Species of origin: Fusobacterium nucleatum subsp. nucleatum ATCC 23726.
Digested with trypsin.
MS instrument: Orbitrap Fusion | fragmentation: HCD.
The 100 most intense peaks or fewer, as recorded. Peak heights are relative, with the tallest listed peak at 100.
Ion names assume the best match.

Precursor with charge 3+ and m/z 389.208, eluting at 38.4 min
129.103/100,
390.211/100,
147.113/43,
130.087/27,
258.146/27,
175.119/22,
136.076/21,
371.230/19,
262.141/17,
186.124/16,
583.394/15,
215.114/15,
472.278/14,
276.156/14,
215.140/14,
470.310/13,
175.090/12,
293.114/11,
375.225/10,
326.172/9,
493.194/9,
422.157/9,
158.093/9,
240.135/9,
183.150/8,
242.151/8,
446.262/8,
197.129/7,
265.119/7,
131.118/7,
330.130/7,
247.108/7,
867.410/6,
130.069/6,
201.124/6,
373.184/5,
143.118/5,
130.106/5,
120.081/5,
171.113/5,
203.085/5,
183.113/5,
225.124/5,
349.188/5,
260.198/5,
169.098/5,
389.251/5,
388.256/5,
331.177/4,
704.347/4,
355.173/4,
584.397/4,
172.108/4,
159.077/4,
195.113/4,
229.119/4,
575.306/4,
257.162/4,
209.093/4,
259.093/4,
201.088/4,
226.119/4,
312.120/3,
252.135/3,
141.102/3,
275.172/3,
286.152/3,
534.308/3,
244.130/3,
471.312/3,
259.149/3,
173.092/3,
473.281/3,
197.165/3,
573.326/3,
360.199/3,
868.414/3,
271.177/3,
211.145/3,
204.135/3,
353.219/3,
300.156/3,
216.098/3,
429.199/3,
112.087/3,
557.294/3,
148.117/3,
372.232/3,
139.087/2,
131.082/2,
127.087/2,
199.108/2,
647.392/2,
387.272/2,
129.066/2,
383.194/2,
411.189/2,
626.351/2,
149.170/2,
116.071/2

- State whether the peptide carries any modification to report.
  None.

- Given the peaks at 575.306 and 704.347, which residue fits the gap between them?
  Measured gap 129.041 versus residue mass 129.043: a match to glutamate (E).

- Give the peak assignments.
  129.103 [y1-H2O+], 130.069 [y2-NH3++], 130.087 [y1-NH3+], 130.106 [y1-H2O+ isotope], 136.076 [immonium Y], 141.102 [b3-H2O++], 143.118 [a2+], 147.113 [y1+], 148.117 [y1+ isotope], 171.113 [b2+], 258.146 [y2-H2O+], 259.149 [y2-H2O+ isotope], 276.156 [y2+], 300.156 [internal EAV], 312.120 [internal EEA-H2O], 330.130 [internal EEA], 349.188 [internal GKY], 375.225 [y3+], 422.157 [internal YEE], 429.199 [internal EEAV], 446.262 [y4+], 493.194 [internal YEEA], 557.294 [y5-H2O+], 575.306 [y5+], 704.347 [y6+], 867.410 [y7+], 868.414 [y7+ isotope]

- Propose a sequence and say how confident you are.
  {"LGKYEEAVEK": "90%", "LGKYEEGIEK": "5%"}
Different peptides fit this precursor.

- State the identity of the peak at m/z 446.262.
  It is y4+ at m/z 446.262: the last 4 residues (AVEK), charge 1+.